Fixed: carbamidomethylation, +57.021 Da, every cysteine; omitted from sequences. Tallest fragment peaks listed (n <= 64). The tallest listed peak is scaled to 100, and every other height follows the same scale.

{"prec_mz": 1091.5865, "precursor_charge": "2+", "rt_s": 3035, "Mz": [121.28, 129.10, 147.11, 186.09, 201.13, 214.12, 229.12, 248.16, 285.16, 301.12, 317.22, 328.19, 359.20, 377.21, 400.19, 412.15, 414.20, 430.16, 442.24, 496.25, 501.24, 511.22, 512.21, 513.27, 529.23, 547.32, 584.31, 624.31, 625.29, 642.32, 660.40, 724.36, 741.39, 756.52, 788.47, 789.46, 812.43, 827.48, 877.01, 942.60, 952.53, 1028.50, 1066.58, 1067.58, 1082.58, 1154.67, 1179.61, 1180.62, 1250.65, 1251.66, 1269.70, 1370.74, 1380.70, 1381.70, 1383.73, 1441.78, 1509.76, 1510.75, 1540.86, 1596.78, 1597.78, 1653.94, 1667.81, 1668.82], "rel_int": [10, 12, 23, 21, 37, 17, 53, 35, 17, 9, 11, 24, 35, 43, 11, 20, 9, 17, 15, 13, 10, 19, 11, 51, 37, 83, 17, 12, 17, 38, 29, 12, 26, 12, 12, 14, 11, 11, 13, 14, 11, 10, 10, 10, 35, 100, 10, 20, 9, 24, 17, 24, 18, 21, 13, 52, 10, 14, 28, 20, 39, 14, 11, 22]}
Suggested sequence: ENADVLVATDPDADRLGIAVK (very strong)
Elemental formula: C93H156N26O34; Calculated monoisotopic mass: 2181.1277 Da; Mass error: +14.1 ppm; Explained intensity: 45%; Stretches of unproven order: E1-D4, P11-D14, R15-I18, A19-V20
Matched peaks:
1154.67  y11
1441.78  y14
642.32  b6
529.23  b5
1082.58  prec-H2O++
1540.86  y15
741.39  b7
1370.74  y13
147.11  y1
186.09  int. NA
412.15  b4-H2O
511.22  b5-H2O
625.29  b6-NH3
1269.70  y12
430.16  b4
1653.94  y16
877.01  y17++
624.31  b6-H2O
724.36  b7-NH3
756.52  y7
129.10  y1-H2O
400.19  int. NADV
317.22  y3
512.21  b5-NH3
827.48  y16++
812.43  b8
1028.50  b10
501.24  a5
301.12  int. NAD
Likely interfering peptide: DIVNAASEEANNYQIGIETK, 2+, precursor 1090.04. Ions: b2 229.12, y2 248.16, b3 328.19, y3 377.21, b4 442.24, b5 513.27, y5 547.32, b6 584.31, y6 660.40, y10 1179.61, y11 1250.65

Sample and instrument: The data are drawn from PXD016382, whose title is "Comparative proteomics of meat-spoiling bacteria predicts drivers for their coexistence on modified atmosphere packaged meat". Recorded for this sample: material: bacterial cells; medium: meat simulation medium; time: exponential growth phase. The protein sample was treated with trypsin for digestion. Fragment spectra were generated by HCD and measured on Q Exactive HF-X.